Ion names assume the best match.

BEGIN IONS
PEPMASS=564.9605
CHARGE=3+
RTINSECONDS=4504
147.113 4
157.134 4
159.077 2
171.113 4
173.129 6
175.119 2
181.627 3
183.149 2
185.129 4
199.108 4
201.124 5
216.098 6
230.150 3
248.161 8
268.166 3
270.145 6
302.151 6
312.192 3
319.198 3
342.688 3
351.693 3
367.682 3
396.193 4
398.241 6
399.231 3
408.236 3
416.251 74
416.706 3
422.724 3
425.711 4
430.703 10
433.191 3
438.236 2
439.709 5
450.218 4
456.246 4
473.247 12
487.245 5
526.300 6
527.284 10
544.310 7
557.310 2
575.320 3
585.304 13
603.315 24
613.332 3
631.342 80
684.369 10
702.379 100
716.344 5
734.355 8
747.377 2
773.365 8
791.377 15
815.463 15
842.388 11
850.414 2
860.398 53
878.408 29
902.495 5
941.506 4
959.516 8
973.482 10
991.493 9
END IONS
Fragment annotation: [(147.113, "y1"), (157.134, "int. LA-28"), (159.077, "int. AS"), (171.113, "a2"), (173.129, "int. SL-28"), (185.129, "int. LA"), (199.108, "b2"), (201.124, "int. SL"), (216.098, "int. SQ"), (230.150, "y2-18"), (248.161, "y2"), (268.166, "int. PIG"), (270.145, "int. PAT"), (312.192, "b3"), (319.198, "y3"), (342.688, "y7-18^2"), (351.693, "y7^2"), (398.241, "y4-18"), (408.236, "y8^2"), (416.251, "y4"), (438.236, "b5-18"), (456.246, "b5"), (526.300, "y5-18"), (527.284, "y5-17"), (544.310, "y5"), (575.320, "a6"), (585.304, "b6-18"), (603.315, "b6"), (613.332, "y6-18"), (631.342, "y6"), (684.369, "y7-18"), (702.379, "y7"), (716.344, "b7-18"), (734.355, "b7"), (773.365, "b8-18"), (791.377, "b8"), (815.463, "y8"), (850.414, "a9"), (860.398, "b9-18"), (878.408, "b9"), (902.495, "y9"), (941.506, "y10-18"), (959.516, "y10"), (973.482, "b10-18"), (991.493, "b10")]
Likeliest peptide: TPIGSFMGSLASQPATK, very strong
Molecular formula: C74H121N19O24S
Error: +2.6 ppm
Share of listed intensity explained: 87%
Backbone bonds with an ion: 14 of 16
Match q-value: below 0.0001
Measured neutral mass: 1691.860 Da
Residues the ladder does not order: T1-P2, G4-S5

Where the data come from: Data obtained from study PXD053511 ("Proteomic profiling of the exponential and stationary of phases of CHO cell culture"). Sample species: Cricetulus griseus. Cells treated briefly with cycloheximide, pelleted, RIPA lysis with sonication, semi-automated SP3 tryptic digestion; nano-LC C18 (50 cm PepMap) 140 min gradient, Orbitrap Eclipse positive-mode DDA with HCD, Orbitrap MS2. Conditions of this sample: strain: CHO-K1GS (non-antibody producing); material: cell pellet; medium: CD FortiCHO with 4 mM L-glutamine; treatment: cycloheximide before harvest; dose: 100 µg/ml for 5 min; time: 96 h (exponential phase). Proteolytic enzyme: trypsin. MS instrument: Orbitrap Eclipse | fragmentation: HCD.